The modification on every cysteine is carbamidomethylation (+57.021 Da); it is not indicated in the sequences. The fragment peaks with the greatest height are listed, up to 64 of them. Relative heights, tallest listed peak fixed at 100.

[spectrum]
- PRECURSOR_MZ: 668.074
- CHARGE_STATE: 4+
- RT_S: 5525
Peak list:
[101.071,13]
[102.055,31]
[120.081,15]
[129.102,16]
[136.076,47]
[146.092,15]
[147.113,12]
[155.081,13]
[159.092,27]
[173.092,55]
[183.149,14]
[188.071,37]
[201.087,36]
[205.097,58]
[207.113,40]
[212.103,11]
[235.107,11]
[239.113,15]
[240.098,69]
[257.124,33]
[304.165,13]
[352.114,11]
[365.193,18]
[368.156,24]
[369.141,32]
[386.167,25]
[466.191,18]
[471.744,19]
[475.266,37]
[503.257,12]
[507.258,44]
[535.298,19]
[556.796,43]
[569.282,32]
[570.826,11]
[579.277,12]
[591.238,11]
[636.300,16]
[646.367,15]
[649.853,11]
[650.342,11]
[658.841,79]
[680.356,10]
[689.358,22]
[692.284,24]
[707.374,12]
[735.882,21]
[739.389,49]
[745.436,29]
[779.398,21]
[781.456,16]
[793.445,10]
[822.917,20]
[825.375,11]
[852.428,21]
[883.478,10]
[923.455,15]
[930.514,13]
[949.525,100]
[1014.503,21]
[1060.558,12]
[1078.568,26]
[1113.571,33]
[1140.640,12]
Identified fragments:
- y1 +K, 147.11
- y6, 680.36
- y7 +L, 793.45
- y8 +H, 930.51
- y10 +PL, 1140.64
- y10^2, 570.83
- y12^2 +GT, 649.85
- y13^2 +N(deam), 707.37
- y14^2 +G, 735.88
- y15^2 +S, 779.40
- y16^2 +S, 822.92
- b2 +AE, 201.09
- y1-H2O, 129.10
- a2, 173.09
- imm. E, 102.06
- imm. F, 120.08
- imm. Y, 136.08
Putative IDs: {"AEPDKYSYASSGN(deam)GTPLHLSGELFK": 0.85}
Mods: deamidation on N13; Formula: C119H177N29O41; Theoretical neutral mass: 2668.2657 Da; Cleavages seen: 11 of 24; Measured neutral mass: 2668.267 Da

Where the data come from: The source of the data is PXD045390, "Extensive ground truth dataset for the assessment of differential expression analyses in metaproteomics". For digestion, trypsin was used. Fragmentation was carried out by HCD, with Orbitrap Exploris 480 as the instrument.